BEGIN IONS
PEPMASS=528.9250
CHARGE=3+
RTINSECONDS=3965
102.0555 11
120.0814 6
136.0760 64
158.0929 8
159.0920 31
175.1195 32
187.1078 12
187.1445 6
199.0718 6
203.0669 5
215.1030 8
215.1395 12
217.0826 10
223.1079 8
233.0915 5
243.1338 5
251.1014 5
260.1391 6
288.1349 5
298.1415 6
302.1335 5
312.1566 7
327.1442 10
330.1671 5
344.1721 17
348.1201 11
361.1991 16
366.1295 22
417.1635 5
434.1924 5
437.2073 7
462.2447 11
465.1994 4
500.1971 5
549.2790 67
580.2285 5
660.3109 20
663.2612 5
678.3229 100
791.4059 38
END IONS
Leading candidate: YSDVDTLIESTWR
Posterior probability: 0.99
Competing matches: nothing close
Modifications: none; Molecular formula: C70H105N17O25; Bond coverage: 10 of 12; Protein: UDP-glucose 4-epimerase (galE, A0AAE6IVK3)
Fragment matches:
imm. E 102.0555
imm. Y 136.0760
y1-NH3 158.0929
imm. W 159.0920
y1 175.1195
internal DV-CO 187.1078
internal TL-CO 187.1445
internal DT-H2O 199.0718
internal SD 203.0669
internal DV 215.1030
internal TL 215.1395
internal DT 217.0826
a2 223.1079
b2-H2O 233.0915
internal IE 243.1338
b2 251.1014
internal TW-CO 260.1391
internal TW 288.1349
internal SDV 302.1335
internal DTL-H2O 312.1566
internal DTL 330.1671
y2-NH3 344.1721
b3-H2O 348.1201
y2 361.1991
b3 366.1295
internal SDVD 417.1635
a4 437.2073
y3 462.2447
b4 465.1994
y4 549.2790
b5 580.2285
y5-H2O 660.3109
b6-H2O 663.2612
y5 678.3229
y6 791.4059

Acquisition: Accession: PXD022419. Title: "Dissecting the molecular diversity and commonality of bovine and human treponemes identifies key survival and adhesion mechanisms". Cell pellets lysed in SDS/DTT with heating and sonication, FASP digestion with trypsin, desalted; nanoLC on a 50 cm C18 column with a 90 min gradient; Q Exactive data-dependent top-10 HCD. Recorded for this sample: material: cell pellet. The digestion used trypsin. The experiment used Q Exactive as its mass spectrometer.